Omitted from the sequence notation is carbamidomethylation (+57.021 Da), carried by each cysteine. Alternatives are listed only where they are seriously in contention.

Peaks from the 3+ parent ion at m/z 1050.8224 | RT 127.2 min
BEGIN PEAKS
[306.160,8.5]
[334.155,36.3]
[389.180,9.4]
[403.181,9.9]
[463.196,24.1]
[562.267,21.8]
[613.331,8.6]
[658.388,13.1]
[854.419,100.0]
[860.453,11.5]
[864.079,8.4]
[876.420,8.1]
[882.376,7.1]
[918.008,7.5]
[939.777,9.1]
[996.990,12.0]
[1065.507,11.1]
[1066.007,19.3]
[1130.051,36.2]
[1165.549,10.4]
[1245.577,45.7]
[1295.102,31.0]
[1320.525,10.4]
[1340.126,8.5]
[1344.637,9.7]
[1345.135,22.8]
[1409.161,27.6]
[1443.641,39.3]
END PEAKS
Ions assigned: 658.388 (y5) | 860.453 (y7 +SD) | 854.419 (y15++) | 996.990 (y18++ +GID) | 1065.507 (y19++ +H) | 1130.051 (y20++ +E) | 1165.549 (y21++ +A) | 1245.577 (y22++ +C) | 1295.102 (y23++ +V) | 1344.637 (y24++ +V) | 1409.161 (y25++ +E) | 939.777 (y25+++) | 334.155 (b2 +FW) | 463.196 (b3 +E) | 562.267 (b4 +V) | 1443.641 (b12) | 306.160 (a2) | 1066.007 (y19++ isotope) | 1345.135 (y24++ isotope)
Match: FWEVVCAEHGIDPTGRYTGDSDLQLER 90%
Mods: only the fixed ones
Formula: C137H204N38O46S
Theoretical neutral mass: 3149.4513 Da
Intensity explained: 86%
Cleavages seen: 11 of 26
Observed mass: 3149.445 Da

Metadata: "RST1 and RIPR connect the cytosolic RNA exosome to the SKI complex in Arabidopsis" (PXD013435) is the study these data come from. Source organism: Arabidopsis thaliana. The sample: strain: Col-0; material: flower buds. The protein sample was treated with trypsin for digestion. The instrument in this experiment was Q Exactive.